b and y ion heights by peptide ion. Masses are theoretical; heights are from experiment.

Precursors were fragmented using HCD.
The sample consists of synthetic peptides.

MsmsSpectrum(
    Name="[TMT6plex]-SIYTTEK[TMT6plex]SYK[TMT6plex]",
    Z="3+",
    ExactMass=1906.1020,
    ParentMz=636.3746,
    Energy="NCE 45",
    peaks={317.202: (100.00, "b1"), 376.276: (56.98, "y1"), 430.286: (60.01, "b2"), 492.318: (5.00, "y4^2"), 539.339: (24.00, "y2"), 556.839: (3.00, "y5^2"), 593.350: (45.00, "b3"), 607.363: (3.00, "y6^2"), 626.371: (40.99, "y3"), 641.376: (4.00, "b7^2"), 657.887: (8.00, "y7^2"), 694.397: (21.00, "b4"), 739.419: (6.00, "y8^2"), 795.445: (11.00, "b5"), 795.961: (3.00, "y9^2"), 924.488: (16.00, "b6"), 983.629: (5.00, "y4")}
)

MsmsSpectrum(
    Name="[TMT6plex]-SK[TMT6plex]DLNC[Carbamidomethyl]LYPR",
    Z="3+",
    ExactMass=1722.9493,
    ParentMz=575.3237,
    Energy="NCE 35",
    peaks={175.119: (18.01, "y1"), 272.172: (18.99, "y2"), 317.202: (4.00, "b1"), 337.734: (4.00, "b2^2"), 395.247: (100.00, "b3^2"), 435.235: (7.00, "y3"), 451.789: (14.00, "b4^2"), 508.811: (30.00, "b5^2"), 548.319: (8.00, "y4"), 588.826: (66.99, "b6^2"), 645.368: (48.00, "b7^2"), 704.384: (7.00, "y9^2"), 708.350: (7.00, "y5"), 726.900: (29.00, "b8^2"), 822.393: (8.00, "y6"), 935.477: (23.00, "y7"), 1050.504: (3.00, "y8")}
)

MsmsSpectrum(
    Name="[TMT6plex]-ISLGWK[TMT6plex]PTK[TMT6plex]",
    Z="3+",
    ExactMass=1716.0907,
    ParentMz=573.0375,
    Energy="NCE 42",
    peaks={287.692: (1.00, "y3^2"), 343.254: (37.99, "b1"), 376.276: (35.01, "y1"), 430.286: (32.01, "b2"), 466.321: (11.00, "y4^2"), 477.323: (11.00, "y2"), 543.370: (14.00, "b3"), 559.360: (7.00, "y5^2"), 572.368: (25.00, "b6^2"), 574.376: (100.00, "y3"), 587.871: (15.00, "y6^2"), 600.392: (22.00, "b4"), 644.413: (7.00, "y7^2"), 671.418: (3.00, "b8^2"), 687.929: (21.00, "y8^2"), 786.471: (10.00, "b5"), 931.634: (4.00, "y4"), 1143.729: (1.00, "b6"), 1174.735: (2.00, "y6")}
)

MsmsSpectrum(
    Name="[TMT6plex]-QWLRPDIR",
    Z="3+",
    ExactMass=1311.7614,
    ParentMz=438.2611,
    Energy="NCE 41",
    peaks={175.119: (40.99, "y1"), 250.645: (3.00, "y4^2"), 288.203: (100.00, "y2"), 358.229: (35.01, "b1"), 403.230: (3.00, "y3"), 407.250: (6.00, "b4^2"), 500.283: (10.00, "y4"), 513.290: (17.00, "b6^2"), 544.308: (18.99, "b2"), 656.384: (2.00, "y5"), 657.392: (5.00, "b3")}
)